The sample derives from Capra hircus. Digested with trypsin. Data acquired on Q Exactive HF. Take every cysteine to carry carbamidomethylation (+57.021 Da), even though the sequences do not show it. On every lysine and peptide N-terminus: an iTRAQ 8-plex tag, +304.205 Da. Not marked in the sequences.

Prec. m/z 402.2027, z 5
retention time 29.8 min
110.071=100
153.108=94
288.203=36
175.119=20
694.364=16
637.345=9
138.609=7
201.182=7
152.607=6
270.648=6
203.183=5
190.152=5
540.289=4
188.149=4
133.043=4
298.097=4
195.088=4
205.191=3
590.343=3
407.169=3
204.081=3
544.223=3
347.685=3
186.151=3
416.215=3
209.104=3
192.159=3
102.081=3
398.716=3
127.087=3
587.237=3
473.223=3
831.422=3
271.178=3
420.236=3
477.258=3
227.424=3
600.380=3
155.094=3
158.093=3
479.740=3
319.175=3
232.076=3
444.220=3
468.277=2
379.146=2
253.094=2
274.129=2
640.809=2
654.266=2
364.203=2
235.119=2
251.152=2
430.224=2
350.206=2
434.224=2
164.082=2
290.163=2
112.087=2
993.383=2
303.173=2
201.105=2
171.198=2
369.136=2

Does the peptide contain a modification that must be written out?
Yes. Modification(s): deamidation on N1.

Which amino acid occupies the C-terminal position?
Arginine, written R.

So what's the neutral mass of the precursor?
2005.977 Da, which is the difference m/z − 1.00728 multiplied by 5.

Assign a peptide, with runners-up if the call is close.
N(+0.98)GLHCAFAHGPHDLR
Confidence: 0.99

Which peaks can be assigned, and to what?
y1+ at 175.119 | y2+ at 288.203 | y4+ at 540.289 | y4++ at 270.648 | y5+ at 637.345 | y5++ at 319.175 | y6+ at 694.364 | y6++ at 347.685 | y7+ at 831.422 | y7++ at 416.215 | y12+++ at 473.223 | b1+ at 420.236 | b2+ at 477.258 | b3+ at 590.343 | b4++ at 364.203 | b5++ at 444.220 | b6++ at 479.740 | y1-NH3+ at 158.093 | y2-NH3+ at 271.178 | HG internal at 195.088 | CA-CO internal at 204.081 | AH internal at 209.104 | CA internal at 232.076 | PH internal at 235.119 | LH internal at 251.152 | HD internal at 253.094 | HC internal at 298.097 | HCA internal at 369.136 | CAF internal at 379.146 | GPHD internal at 407.169 | Imm-H at 110.071 | Imm-R-NH3 at 112.087 | Imm-C(cam) at 133.043

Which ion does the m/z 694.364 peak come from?
It is y6+ at m/z 694.364: the last 6 residues (GPHDLR), charge 1+.